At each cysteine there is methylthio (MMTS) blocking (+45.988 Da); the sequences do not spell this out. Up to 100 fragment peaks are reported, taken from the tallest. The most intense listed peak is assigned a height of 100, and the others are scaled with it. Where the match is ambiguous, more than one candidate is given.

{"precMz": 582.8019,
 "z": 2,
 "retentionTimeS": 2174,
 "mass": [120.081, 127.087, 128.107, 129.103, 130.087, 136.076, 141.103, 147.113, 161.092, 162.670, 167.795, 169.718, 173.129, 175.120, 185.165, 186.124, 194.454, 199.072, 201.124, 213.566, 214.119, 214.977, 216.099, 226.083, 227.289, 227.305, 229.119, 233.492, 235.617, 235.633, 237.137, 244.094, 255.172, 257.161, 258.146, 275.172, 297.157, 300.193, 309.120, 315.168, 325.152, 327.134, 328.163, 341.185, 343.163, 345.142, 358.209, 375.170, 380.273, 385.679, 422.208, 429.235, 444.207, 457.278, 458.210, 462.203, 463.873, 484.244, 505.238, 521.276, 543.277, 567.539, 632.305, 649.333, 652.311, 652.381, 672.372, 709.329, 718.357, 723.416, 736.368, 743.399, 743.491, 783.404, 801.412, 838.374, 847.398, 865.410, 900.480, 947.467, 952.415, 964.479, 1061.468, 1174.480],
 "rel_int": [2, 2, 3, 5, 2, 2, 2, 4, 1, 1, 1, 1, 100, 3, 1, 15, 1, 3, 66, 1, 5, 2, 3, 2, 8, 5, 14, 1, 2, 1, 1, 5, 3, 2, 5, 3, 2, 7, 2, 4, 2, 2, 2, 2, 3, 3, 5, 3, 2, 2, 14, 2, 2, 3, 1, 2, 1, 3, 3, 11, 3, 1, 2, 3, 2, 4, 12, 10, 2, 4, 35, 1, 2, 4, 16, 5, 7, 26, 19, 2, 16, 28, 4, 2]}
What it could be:
1. SIVESQVM[Oxidation]QK (firm, 99%)
PTMs: oxidation on M8
Calculated mass: 1163.5856 Da
Backbone bonds with an ion: 8 of 9
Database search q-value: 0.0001
Species: Arabidopsis thaliana
Measured neutral mass: 1163.589 Da
Order not fixed by the main ion series: S1-I2
Marked peaks:
173.129,a2
201.124,b2
736.368,y6
964.479,y8
865.410,y7
900.480,y8-CH4SO
801.412,y7-CH4SO
422.208,y3
229.119,int VE
672.372,y6-CH4SO
521.276,y4
300.193,b3
847.398,y7-H2O
258.146,y2-NH3
129.103,y1-H2O
358.209,y3-CH4SO
147.113,y1
315.168,int SQV
275.172,y2
345.142,int ESQ
649.333,y5
457.278,y4-CH4SO
216.099,int SQ
375.170,int QVM[Oxidation]
462.203,int SQVM[Oxidation]
632.305,y5-NH3
718.357,y6-H2O
429.235,b4
327.134,int ESQ-H2O
297.157,int SQV-H2O
130.087,y1-NH3
257.161,y2-H2O
444.207,int VESQ
743.399,b7

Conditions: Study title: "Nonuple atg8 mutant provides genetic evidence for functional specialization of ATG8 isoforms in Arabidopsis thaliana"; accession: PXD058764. In terms of species, the sample is from Arabidopsis thaliana. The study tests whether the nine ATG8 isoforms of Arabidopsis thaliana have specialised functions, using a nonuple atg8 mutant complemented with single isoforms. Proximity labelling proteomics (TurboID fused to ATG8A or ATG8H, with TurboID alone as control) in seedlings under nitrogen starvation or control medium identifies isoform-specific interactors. Sample details: strain: Col-0; material: seedlings, 7-day-old; extract: streptavidin pull-down of biotinylated proteins, on-bead trypsin digest. Proteins were cut into peptides with trypsin. For these measurements the instrument was Orbitrap Exploris 480 and fragmentation was done by HCD.